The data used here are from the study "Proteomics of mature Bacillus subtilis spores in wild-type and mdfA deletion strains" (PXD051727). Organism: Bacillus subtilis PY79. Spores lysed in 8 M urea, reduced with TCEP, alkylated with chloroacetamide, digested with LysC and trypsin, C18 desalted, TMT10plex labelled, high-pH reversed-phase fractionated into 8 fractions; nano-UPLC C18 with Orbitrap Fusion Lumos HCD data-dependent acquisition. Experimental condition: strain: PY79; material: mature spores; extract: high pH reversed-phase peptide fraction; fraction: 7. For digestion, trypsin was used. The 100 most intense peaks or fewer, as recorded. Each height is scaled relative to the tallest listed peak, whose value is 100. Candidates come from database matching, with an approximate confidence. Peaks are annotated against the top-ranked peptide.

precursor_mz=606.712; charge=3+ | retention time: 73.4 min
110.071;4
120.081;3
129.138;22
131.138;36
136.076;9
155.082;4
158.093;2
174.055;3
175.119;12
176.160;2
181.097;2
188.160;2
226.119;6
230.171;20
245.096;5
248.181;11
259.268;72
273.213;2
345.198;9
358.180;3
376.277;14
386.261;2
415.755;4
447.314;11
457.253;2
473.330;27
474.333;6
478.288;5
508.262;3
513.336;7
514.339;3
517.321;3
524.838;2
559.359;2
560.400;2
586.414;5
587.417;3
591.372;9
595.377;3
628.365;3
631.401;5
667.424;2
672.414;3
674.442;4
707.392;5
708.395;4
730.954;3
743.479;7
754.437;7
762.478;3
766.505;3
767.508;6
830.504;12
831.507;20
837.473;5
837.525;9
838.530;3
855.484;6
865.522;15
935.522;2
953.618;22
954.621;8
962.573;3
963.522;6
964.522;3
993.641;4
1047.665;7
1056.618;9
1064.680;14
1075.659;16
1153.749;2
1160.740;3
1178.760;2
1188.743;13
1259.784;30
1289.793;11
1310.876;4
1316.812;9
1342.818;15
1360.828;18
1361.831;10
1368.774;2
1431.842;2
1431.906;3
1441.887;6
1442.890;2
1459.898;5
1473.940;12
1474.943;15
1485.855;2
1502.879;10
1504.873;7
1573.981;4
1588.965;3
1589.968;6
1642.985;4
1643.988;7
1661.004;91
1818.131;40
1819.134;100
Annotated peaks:
- 175.119: y1 +R
- 559.359: y5
- 743.479: y7 +LA
- 953.618: y9 +PI
- 1310.876: y10 +K(+229.16)
- 1473.940: y11 +Y
- 345.198: b1 +(+229.16)-D
- 508.262: b2 +Y
- 865.522: b3 +K(+229.16)
- 962.573: b4 +P
- 1075.659: b5 +I
- 1188.743: b6 +L
- 1259.784: b7 +A
- 1360.828: b8 +T
- 1459.898: b9 +V
- 158.093: y1-NH3
- 1342.818: b8-H2O
- 1441.887: b9-H2O
- 837.525: a3
- 1047.665: a5
- 1160.740: a6
- 1431.906: a9
- 1818.131: p
- 136.076: imm Y
- 230.171: tag ion
- 129.138: tag reporter
- 131.138: tag reporter
- 838.530: a3 iso1
- 954.621: y9 iso1
- 1361.831: b8 iso1
- 1442.890: b9-H2O iso1
- 1474.943: y11 iso1
Best candidate: (+229.16)-DYK(+229.16)PILATVIAR (99%)
Formula: C79[13C]8H146N18[15N]2O21; Matched intensity: 38%; Bond coverage: 10 of 11; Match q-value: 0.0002; Protein's organism: Bacillus subtilis; Neutral mass: 1817.114 Da; Order taken from the database: I10-A11